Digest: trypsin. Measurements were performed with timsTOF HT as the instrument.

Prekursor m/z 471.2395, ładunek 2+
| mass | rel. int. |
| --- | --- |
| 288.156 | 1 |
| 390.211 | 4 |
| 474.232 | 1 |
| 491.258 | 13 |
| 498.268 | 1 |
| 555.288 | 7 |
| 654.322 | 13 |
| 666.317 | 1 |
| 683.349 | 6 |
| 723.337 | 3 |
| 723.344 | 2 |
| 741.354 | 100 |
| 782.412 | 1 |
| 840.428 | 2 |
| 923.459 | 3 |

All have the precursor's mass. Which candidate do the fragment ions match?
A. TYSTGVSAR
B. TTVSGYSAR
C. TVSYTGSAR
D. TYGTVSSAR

Option: C; peptide: TVSYTGSAR. b and y ions matched: 1 for A, 1 for B, 6 for C and 1 for D.

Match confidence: 0.99
Fragment assignments: 390.21 y4; 491.26 y5; 654.32 y6; 741.35 y7; 840.43 y8; 288.16 b3; 474.23 y5-NH3; 723.34 y7-H2O